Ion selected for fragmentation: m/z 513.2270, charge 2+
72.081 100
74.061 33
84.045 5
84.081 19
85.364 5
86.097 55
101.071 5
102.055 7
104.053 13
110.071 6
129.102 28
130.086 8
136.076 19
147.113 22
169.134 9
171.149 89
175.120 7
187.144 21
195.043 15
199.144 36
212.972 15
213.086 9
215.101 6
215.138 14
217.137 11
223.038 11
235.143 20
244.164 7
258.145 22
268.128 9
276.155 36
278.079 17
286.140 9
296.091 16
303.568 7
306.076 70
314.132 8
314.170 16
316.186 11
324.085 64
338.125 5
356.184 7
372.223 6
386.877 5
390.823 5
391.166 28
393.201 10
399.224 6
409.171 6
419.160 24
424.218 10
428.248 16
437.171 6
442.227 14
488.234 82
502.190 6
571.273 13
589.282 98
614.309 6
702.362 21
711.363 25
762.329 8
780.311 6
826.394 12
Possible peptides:
1. C(+47.98)ATITPDEK	0.85
Mods: trioxidation on C1
Formula: C40H68N10O19S
Error: +1.1 ppm
Matched intensity: 56%
From protein: Isocitrate dehydrogenase [NADP] cytoplasmic (IDH1, Q9XSG3)
Protein positions: 73-81
Taxon: Bos taurus
Measured neutral mass: 1024.439 Da
Marked peaks:
74.061,imm. T
84.045,imm. E-H2O
84.081,imm. K-NH3
86.097,imm. L/I
102.055,imm. E
129.102,y1-H2O
130.086,y1-NH3
147.113,y1
187.144,int(TI-CO)
195.043,a2
213.086,int(PD)
215.138,int(TI)
223.038,b2
258.145,y2-H2O
276.155,y2
286.140,y5-H2O²⁺
296.091,a3
306.076,b3-H2O
314.132,int(TPD)
316.186,int(TIT)
324.085,b3
393.201,y7-H2O²⁺
419.160,b4-H2O
437.171,b4
488.234,y4
571.273,y5-H2O
589.282,y5
702.362,y6

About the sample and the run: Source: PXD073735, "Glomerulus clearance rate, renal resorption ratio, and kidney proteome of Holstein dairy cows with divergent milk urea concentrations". The sample is from Bos taurus. Experimental condition: strain: German Holstein; material: kidney cortex and medulla; medium: total mixed ration, 15% crude protein. Proteolysis: trypsin. The instrument used was Q Exactive HF.